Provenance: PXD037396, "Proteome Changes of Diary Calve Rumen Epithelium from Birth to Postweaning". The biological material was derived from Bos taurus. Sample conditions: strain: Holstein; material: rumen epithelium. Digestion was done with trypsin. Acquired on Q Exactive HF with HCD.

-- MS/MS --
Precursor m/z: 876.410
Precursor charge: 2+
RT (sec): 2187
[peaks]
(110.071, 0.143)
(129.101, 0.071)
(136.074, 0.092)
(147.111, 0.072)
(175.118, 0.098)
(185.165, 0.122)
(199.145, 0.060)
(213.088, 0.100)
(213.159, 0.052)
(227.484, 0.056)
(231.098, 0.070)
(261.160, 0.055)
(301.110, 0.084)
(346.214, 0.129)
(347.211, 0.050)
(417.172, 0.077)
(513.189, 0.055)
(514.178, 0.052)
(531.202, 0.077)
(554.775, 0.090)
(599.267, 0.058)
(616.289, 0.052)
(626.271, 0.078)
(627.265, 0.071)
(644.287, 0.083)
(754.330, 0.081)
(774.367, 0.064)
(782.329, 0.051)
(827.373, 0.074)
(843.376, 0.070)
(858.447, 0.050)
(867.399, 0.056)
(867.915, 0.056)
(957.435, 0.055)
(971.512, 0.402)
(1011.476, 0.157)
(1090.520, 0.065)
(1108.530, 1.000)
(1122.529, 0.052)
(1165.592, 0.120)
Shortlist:
1. ETEGNIPPAETFMSTK 90%
Chemical formula: C75H118N18O28S
Theoretical neutral mass: 1750.8084 Da
Intensity explained: 52%
Bond coverage: 6 of 15
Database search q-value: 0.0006
Protein: Microtubule actin crosslinking factor 1 (MACF1, A0AAA9T0L5)
Location: 4342-4357
Residues whose order the peaks leave open: E1-T2, E3-N5, P8-A9, E10-T15
Peak annotations:
129.101,y(1)-H2O
147.111,y(1)
213.088,b(2)-H2O
231.098,b(2)
513.189,b(5)-H2O
514.178,b(5)-NH3
531.202,b(5)
554.775,y(10)++
616.289,a(6)
626.271,b(6)-H2O
627.265,b(6)-NH3
644.287,b(6)
843.376,y(7)
867.399,prec-H2O++
1011.476,y(9)
1090.520,y(10)-H2O
1108.530,y(10)